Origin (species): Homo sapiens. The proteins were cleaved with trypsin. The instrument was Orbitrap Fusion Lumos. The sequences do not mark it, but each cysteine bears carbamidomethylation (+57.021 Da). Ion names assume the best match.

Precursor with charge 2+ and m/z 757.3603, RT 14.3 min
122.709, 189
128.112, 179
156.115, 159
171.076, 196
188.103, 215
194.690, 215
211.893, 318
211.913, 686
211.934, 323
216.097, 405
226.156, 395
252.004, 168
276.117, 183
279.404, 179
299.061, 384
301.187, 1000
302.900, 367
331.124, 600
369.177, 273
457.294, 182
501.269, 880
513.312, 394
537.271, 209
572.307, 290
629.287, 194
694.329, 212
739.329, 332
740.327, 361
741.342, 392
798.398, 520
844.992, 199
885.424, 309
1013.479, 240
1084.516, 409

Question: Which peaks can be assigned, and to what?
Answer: y2 +QE = 276.117, y4 +PK = 501.269, y5 +A = 572.307, y7 +PE = 798.398, y8 +S = 885.424, y9 +Q = 1013.479, y10 +A = 1084.516, b2 +NT = 216.097, b3 +D = 331.124, b6 +VAQ = 629.287, a2 = 188.103

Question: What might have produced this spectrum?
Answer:
  NTDVAQSPEAPKQE (near certain, 99%)

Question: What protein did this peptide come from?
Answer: Ribosome-binding protein 1 (RRBP1, Q9P2E9), residues 609 to 622.

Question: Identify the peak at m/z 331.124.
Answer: Identity of m/z 331.124: b3 - the first 3 residues (NTD), charge 1+.